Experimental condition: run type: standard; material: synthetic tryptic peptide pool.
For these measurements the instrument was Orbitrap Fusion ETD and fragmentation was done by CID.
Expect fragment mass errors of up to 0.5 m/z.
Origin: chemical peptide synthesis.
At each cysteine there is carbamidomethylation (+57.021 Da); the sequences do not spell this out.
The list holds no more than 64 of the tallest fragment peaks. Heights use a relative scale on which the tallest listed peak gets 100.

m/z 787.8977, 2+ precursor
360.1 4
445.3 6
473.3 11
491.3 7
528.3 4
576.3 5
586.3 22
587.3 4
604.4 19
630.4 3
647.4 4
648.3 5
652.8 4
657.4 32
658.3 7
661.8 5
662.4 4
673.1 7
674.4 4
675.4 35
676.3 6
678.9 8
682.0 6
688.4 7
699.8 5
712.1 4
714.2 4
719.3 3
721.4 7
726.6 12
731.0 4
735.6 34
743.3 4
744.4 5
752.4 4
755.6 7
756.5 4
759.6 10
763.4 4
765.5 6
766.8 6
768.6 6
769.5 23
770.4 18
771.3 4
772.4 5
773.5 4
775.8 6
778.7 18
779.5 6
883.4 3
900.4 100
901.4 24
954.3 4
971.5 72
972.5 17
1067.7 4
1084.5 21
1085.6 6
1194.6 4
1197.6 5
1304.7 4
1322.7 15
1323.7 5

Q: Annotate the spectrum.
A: y6 (688.4), y8 (900.4), y9 (971.5), y10 (1084.5), y11 (1197.6), b4 (491.3), b5 (604.4), b6 (675.4), b7 (772.4), b11 (1194.6), b12 (1322.7), b13++ (735.6), y8-NH3 (883.4), y9-NH3 (954.3), b3-H2O (360.1), b4-H2O (473.3), b5-H2O (586.3), b6-H2O (657.4), b12-H2O (1304.7), b13-H2O++ (726.6), a5 (576.3), a6 (647.4), a7 (744.4), p-H2O++ (778.7), b6 iso1 (676.3), y8 iso1 (901.4), y9 iso1 (972.5), y10 iso1 (1085.6), b12 iso1 (1323.7)

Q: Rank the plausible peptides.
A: ETFLLAPDGHLQFS, confident